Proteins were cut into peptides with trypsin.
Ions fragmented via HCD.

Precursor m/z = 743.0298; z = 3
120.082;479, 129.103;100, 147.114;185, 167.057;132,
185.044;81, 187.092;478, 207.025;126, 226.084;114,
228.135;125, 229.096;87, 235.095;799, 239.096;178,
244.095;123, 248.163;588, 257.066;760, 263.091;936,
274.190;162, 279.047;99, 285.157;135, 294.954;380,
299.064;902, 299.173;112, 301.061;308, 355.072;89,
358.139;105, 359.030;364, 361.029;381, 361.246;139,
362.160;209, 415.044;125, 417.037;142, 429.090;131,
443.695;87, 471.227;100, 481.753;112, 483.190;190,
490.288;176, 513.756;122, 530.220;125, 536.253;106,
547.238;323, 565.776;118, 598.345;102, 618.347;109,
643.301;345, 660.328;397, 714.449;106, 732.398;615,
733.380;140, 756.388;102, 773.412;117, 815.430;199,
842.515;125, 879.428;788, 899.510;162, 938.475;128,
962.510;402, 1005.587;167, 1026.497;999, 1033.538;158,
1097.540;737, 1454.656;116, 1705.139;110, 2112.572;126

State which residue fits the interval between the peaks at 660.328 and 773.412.
The spacing comes out at 113.084. That corresponds to leucine or isoleucine (L/I), residue mass 113.084.

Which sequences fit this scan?
MMVANILNNEAFM(+15.99)NQEITK [almost certain, 99%]

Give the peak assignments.
147.114 y1+
248.163 y2+
361.246 y3+
490.288 y4+
618.347 y5+
732.398 y6+
879.428 y7+
1026.497 y8+
513.756 y8++
1097.540 y9+
1454.656 y12+
263.091 b2+
362.160 b3+
547.238 b5+
660.328 b6+
773.412 b7+
129.103 y1-H2O+
815.430 y7-CH4SO+
481.753 y8-CH4SO++
1033.538 y9-CH4SO+
530.220 b5-NH3+
643.301 b6-NH3+
756.388 b7-NH3+
235.095 a2+
226.084 internal NE-H2O
228.135 internal NI
229.096 internal NN
244.095 internal NE
285.157 internal VAN
299.173 internal ANI
358.139 internal NNE
471.227 internal LNNE
120.082 immonium F

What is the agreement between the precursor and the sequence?
Error in ppm: +8.6 (calculated m/z 743.0234).